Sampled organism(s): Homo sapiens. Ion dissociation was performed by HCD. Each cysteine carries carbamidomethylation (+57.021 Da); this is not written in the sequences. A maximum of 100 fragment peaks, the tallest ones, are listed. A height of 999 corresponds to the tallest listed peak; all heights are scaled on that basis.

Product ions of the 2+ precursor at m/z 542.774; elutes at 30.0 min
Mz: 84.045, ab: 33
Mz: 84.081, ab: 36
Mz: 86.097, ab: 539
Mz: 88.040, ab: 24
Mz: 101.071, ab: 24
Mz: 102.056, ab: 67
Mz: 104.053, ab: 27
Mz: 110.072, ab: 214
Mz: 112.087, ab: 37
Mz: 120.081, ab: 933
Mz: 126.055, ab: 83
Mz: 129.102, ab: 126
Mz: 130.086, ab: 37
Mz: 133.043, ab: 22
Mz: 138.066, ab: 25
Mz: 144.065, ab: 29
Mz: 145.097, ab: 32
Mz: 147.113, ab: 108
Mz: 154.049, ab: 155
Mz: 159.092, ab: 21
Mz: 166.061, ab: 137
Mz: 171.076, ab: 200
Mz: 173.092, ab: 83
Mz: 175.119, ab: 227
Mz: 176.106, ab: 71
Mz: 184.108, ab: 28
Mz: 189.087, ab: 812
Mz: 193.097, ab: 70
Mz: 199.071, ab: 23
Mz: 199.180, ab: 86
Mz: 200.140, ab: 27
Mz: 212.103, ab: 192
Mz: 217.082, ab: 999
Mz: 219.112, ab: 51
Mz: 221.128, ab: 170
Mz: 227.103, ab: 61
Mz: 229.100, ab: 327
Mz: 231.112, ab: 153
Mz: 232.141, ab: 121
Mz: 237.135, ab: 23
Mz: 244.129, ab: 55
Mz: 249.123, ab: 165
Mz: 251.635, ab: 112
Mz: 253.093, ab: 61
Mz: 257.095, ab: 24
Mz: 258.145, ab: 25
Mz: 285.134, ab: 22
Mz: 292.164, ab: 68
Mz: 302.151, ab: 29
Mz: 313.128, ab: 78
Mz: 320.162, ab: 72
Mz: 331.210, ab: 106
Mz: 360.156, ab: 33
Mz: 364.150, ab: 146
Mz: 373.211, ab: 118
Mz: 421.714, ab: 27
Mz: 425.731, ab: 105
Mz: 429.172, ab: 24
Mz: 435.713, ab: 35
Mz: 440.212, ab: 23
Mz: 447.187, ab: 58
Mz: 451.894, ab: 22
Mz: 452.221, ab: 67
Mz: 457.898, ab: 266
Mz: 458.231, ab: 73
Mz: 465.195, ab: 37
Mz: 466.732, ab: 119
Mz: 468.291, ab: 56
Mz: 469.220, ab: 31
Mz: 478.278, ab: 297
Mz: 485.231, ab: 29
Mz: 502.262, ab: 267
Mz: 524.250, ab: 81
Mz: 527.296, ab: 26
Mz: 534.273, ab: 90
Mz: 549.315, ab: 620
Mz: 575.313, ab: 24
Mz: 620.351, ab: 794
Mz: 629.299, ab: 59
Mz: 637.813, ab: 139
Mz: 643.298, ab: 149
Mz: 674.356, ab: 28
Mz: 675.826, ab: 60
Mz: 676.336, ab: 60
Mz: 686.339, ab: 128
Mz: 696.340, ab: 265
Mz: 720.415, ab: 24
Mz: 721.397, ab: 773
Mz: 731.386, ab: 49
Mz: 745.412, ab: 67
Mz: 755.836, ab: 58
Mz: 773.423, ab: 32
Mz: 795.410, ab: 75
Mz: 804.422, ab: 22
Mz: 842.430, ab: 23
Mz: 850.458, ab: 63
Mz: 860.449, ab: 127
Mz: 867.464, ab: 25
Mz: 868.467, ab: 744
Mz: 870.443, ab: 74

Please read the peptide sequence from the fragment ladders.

Precursor m/z 542.774, charge 2+, neutral mass 1083.533 Da.

Stepping through the y ions from the C-terminus, beginning from water plus a proton (19.018):
y1 175.119: +156.101 = R
y2 232.141: +57.022 = G
y3 331.210: +99.069 = V
y4 478.278: +147.068 = F
y5 549.315: +71.037 = A
y6 620.351: +71.036 = A
y7 721.397: +101.046 = T
y8 868.467: +147.070 = F
Remaining mass between the last y ion and MH+: 216.07 = a gap consistent with D + T, or E + S

b ions read from the N-terminal end; the starting point is a proton (1.007):
b2 217.082: +216.075 = a gap consistent with D + T, or E + S
b3 364.150: +147.068 = F
b4 465.195: +101.045 = T

Putting the steps together: (216.075 Da)FTAAFVGR. This is not a full sequence.

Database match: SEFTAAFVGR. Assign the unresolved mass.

SE weighs 216.075, for the gap of 216.075.
Its calculated mass is 1083.535 Da, and the precursor gives 1083.533.

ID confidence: firm, 99%
Peak annotations: 84.045 -> immonium E-H2O | 102.056 -> immonium E | 112.087 -> immonium R-NH3 | 120.081 -> immonium F | 145.097 -> internal TA-CO | 173.092 -> internal TA | 175.119 -> y1 | 189.087 -> a2 | 199.071 -> b2-H2O | 217.082 -> b2 | 219.112 -> internal AF | 221.128 -> internal FT-CO | 231.112 -> internal FT-H2O | 232.141 -> y2 | 244.129 -> internal TAA | 249.123 -> internal FT | 302.151 -> internal FTA-H2O | 320.162 -> internal FTA | 331.210 -> y3 | 364.150 -> b3 | 425.731 -> y8-H2O^2+ | 447.187 -> b4-H2O | 465.195 -> b4 | 478.278 -> y4 | 549.315 -> y5 | 620.351 -> y6 | 721.397 -> y7 | 850.458 -> y8-H2O | 868.467 -> y8